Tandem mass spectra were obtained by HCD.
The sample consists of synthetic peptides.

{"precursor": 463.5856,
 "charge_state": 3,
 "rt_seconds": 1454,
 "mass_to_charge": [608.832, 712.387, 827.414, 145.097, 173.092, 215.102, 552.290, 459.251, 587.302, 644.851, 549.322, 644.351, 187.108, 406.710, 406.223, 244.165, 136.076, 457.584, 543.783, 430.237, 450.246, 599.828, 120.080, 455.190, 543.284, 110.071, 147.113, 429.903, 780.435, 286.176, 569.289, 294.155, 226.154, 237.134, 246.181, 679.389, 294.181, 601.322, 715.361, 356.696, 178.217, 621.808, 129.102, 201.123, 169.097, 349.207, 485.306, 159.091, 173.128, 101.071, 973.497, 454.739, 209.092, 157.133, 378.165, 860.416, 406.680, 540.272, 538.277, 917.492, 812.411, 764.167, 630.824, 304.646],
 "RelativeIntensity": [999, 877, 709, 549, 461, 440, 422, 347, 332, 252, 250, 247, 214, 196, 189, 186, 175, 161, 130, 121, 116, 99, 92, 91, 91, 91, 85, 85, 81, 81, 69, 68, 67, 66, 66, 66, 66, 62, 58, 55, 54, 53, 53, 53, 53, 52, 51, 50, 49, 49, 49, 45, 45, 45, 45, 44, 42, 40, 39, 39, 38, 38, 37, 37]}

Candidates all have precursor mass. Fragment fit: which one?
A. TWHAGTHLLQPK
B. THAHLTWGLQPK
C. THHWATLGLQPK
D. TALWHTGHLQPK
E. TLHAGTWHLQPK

The answer is D, TALWHTGHLQPK. How many b and y ions match? 4 for A, 4 for B, 4 for C, 12 for D and 4 for E.

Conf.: 99%
Annotated peaks: 608.832: y10++ | 145.097: a2+ | 173.092: b2+ | 552.290: y9++ | 459.251: y8++ | 644.851: y11++ isotope | 644.351: y11++ | 406.223: y10+++ | 244.165: y2+ | 457.584: p-H2O+++ | 430.237: y11+++ isotope | 450.246: y8-H2O++ | 599.828: y10-H2O++ | 543.284: y9-H2O++ | 110.071: imm H | 147.113: y1+ | 429.903: y11+++ | 780.435: y7+ | 286.176: b3+ | 226.154: y2-H2O+ | 679.389: y6+ | 129.102: y1-H2O+ | 485.306: y4+ | 159.091: imm W | 101.071: imm Q | 538.277: internal LWHT | 917.492: y8+